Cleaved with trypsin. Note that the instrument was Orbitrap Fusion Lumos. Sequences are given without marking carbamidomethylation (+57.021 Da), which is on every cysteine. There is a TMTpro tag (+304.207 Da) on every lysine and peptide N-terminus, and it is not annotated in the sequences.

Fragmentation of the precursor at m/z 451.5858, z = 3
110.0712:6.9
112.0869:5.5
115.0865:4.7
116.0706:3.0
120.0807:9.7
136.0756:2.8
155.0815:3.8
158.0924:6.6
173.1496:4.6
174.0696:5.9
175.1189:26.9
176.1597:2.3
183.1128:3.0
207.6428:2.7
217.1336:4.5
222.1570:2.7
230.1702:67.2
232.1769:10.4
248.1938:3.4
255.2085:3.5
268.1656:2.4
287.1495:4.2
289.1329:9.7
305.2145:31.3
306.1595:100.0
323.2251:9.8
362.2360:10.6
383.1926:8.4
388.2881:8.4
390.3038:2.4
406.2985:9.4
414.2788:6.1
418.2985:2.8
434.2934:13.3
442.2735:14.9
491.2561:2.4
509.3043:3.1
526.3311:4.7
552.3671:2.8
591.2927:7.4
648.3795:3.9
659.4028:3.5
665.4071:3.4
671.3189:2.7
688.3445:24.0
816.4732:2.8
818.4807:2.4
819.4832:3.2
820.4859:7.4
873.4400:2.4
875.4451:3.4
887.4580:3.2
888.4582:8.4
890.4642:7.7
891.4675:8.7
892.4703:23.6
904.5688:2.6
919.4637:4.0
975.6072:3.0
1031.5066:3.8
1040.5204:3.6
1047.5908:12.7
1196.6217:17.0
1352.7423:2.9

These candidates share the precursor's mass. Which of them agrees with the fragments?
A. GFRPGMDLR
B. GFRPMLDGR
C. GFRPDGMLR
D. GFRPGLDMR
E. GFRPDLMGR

Final answer: D, GFRPGLDMR.

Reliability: 99%
Identified fragments:
112.0869  imm R-NH3
120.0807  imm F
158.0924  y1-NH3
175.1189  y1
268.1656  internal PGL
289.1329  y2-NH3
305.2145  tag ion
306.1595  y2
362.2360  b1
383.1926  internal PGLD
509.3043  b2
591.2927  y5
648.3795  b3-NH3
665.4071  b3
671.3189  y6-NH3
688.3445  y6
819.4832  b5
1047.5908  b7
1352.7423  precursor